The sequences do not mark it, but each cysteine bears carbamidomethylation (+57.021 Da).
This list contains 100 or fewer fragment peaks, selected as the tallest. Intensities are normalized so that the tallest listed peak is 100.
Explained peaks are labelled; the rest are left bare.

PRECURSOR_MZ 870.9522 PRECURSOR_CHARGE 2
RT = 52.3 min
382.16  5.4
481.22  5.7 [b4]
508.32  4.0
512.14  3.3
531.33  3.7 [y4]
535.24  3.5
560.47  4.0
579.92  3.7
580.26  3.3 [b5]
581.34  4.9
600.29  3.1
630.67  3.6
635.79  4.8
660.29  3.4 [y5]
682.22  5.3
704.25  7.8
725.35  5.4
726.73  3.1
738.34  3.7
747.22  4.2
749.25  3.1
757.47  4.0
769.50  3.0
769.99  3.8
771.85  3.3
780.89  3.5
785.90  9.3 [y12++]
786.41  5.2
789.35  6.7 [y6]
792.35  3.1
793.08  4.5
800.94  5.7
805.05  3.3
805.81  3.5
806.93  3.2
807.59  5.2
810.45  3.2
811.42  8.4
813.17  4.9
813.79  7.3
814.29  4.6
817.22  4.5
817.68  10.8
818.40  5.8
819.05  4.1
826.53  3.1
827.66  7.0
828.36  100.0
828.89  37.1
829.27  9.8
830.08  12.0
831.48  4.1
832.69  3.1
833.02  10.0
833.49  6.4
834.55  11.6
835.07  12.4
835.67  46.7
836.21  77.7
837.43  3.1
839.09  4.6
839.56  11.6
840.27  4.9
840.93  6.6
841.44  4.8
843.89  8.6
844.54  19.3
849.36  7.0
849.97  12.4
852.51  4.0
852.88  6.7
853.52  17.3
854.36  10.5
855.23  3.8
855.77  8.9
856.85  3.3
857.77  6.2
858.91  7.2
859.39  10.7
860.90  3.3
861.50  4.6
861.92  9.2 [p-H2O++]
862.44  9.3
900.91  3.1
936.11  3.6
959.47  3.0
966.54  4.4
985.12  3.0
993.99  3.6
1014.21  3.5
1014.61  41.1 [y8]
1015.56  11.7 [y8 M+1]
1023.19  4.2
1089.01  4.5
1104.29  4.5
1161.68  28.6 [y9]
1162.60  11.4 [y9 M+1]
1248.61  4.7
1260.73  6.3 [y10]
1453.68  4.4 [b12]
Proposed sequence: VAYFVFPKEENELR 90%
PTMs: none
Formula: C82H121N19O23
Monoisotopic mass: 1739.8883 Da
Precursor mass error: +0.9 ppm
Intensity explained: 16%
Backbone bonds with an ion: 8 of 13
Protein match: Regulator of nonsense transcripts 1 homolog (UPF1, Q9FJR0)
Location: 361-374
Measured neutral mass: 1739.890 Da

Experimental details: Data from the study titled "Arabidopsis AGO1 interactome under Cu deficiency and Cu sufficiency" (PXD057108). Organism of origin: Arabidopsis thaliana. Sample details: strain: Col-0; material: seedlings; time: 12 days growth; extract: Strep-Tactin affinity purification of TST-AGO1 complexes. Digested with trypsin. The instrument in this experiment was Orbitrap Fusion; ions were fragmented by CID. Expect fragment mass errors of up to 0.5 m/z.